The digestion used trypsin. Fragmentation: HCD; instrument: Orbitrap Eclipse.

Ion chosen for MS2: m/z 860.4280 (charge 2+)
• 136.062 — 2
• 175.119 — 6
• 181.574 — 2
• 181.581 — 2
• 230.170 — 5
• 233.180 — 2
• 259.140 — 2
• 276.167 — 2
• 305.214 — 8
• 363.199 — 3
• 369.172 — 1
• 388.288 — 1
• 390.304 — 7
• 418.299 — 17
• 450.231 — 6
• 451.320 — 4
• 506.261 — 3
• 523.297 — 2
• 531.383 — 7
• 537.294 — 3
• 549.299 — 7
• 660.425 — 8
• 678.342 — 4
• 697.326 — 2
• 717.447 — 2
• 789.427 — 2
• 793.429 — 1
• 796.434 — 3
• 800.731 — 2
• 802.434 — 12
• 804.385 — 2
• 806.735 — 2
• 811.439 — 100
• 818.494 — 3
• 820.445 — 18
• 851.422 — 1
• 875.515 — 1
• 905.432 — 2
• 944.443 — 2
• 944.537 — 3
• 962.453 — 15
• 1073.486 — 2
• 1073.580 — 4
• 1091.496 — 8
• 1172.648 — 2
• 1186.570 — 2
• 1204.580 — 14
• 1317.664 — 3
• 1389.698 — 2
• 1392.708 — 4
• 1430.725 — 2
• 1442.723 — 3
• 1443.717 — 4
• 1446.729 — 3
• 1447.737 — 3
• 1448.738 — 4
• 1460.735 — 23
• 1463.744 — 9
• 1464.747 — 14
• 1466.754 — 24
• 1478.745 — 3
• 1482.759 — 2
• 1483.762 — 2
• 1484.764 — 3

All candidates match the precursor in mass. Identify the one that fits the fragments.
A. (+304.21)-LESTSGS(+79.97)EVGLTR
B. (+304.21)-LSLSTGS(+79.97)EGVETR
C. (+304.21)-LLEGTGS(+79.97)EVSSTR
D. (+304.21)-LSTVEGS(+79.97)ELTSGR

C, namely (+304.21)-LLEGTGS(+79.97)EVSSTR.

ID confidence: confident, 99%
Peak assignments: 175.119 y1, 259.140 y2-NH3, 276.167 y2, 305.214 intact tag, 363.199 y3, 390.304 a1, 418.299 b1, 450.231 y4, 531.383 b2, 549.299 y5, 660.425 b3, 678.342 y6, 717.447 b4, 804.385 y8-H3PO4, 811.439 p-H3PO4²⁺, 818.494 b5, 851.422 p-H2O²⁺, 875.515 b6, 905.432 y9-H3PO4, 944.537 b7-H3PO4, 962.453 y10-H3PO4, 1073.580 b8-H3PO4, 1091.496 y11-H3PO4, 1172.648 b9-H3PO4, 1204.580 y12-H3PO4